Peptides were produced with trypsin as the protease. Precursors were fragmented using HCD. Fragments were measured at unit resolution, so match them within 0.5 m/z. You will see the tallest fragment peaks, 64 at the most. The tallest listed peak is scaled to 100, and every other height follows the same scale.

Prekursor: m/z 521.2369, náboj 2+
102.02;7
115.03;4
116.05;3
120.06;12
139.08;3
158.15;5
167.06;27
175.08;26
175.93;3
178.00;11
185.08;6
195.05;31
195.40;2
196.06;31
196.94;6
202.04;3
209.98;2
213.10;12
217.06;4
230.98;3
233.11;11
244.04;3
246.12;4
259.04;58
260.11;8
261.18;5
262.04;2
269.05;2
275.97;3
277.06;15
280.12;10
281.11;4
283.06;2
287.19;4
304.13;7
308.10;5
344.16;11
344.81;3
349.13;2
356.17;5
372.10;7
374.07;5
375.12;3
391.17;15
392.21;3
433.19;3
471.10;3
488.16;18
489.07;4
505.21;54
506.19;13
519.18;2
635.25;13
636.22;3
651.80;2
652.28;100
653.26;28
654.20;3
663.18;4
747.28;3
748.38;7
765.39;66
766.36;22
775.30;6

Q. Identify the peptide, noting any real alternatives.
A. EM[Oxidation]IFNSER (99%)

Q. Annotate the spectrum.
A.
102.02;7 a1
115.03;4 unassigned
116.05;3 unassigned
120.06;12 imm F
139.08;3 unassigned
158.15;5 y1-17
167.06;27 unassigned
175.08;26 y1
175.93;3 unassigned
178.00;11 unassigned
185.08;6 unassigned
195.05;31 unassigned
195.40;2 unassigned
196.06;31 unassigned
196.94;6 unassigned
202.04;3 unassigned
209.98;2 unassigned
213.10;12 unassigned
217.06;4 unassigned
230.98;3 unassigned
233.11;11 unassigned
244.04;3 unassigned
246.12;4 unassigned
259.04;58 b2-18
260.11;8 unassigned
261.18;5 unassigned
262.04;2 unassigned
269.05;2 unassigned
275.97;3 unassigned
277.06;15 b2
280.12;10 unassigned
281.11;4 unassigned
283.06;2 unassigned
287.19;4 y2-17
304.13;7 y2
308.10;5 unassigned
344.16;11 unassigned
344.81;3 unassigned
349.13;2 unassigned
356.17;5 unassigned
372.10;7 b3-18
374.07;5 unassigned
375.12;3 unassigned
391.17;15 y3
392.21;3 y3 M+1
433.19;3 unassigned
471.10;3 unassigned
488.16;18 y4-17
489.07;4 y4-17 M+1
505.21;54 y4
506.19;13 y4 M+1
519.18;2 b4-18
635.25;13 y5-17
636.22;3 y5-17 M+1
651.80;2 unassigned
652.28;100 y5
653.26;28 y5 M+1
654.20;3 unassigned
663.18;4 unassigned
747.28;3 y6-18
748.38;7 y6-17
765.39;66 y6
766.36;22 y6 M+1
775.30;6 unassigned

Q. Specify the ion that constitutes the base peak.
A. Peak m/z 652.28 -> y5: the last 5 residues (FNSER), charge 1+.